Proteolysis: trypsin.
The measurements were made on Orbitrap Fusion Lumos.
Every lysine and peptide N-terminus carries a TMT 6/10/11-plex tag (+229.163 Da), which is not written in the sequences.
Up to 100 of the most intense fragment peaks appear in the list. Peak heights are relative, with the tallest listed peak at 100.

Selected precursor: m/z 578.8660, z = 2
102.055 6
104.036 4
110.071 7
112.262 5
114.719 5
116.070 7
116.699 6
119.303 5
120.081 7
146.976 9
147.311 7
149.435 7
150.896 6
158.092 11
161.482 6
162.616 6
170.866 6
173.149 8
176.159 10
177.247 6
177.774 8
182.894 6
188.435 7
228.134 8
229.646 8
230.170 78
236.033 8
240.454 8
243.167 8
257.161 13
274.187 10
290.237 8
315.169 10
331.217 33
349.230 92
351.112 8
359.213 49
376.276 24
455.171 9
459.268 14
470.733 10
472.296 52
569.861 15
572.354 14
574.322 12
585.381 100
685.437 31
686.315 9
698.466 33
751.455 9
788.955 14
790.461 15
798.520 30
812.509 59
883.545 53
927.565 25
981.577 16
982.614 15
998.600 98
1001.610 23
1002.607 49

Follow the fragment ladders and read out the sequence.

Precursor m/z 578.8660, charge 2+, neutral mass 1155.717 Da.

y series, C-terminal end first, starting from the mass of water plus a proton (19.018):
y2 274.187: +255.169 = a gap (could be R + V, in either order)
y4 459.268: +185.081 = a gap (could be A + N, or G + Q, in either order)
y5 572.354: +113.086 = L/I
y6 685.437: +113.083 = L/I
y7 798.520: +113.083 = L/I
What is left from the last y ion to MH+: 358.20 = E with the terminal +229.16

b series (read from the N-terminus; start 1.007, a proton):
b1 359.213: +358.206 = E with the terminal +229.16
b2 472.296: +113.083 = L/I
b3 585.381: +113.085 = L/I
b4 698.466: +113.085 = L/I
b5 812.509: +114.043 = N
b6 883.545: +71.036 = A
b7 982.614: +99.069 = V
Delta mass, final b ion to full peptide (MH+ minus water): 156.10 = R

Match: EIIINAVR, calculated mass 1155.718 Da. Telling L from I takes more than these masses.

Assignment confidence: very high
Matched peaks: immonium E at 102.055, y(1)-NH3 at 158.092, int. IN at 228.134, whole tag at 230.170, y(2)-NH3 at 257.161, y(2) at 274.187, a(1) at 331.217, b(1) at 359.213, y(4) at 459.268, b(2) at 472.296, parent-H2O(2+) at 569.861, y(5) at 572.354, b(3) at 585.381, y(6) at 685.437, b(4) at 698.466, y(7) at 798.520, b(5) at 812.509, b(6) at 883.545, b(7) at 982.614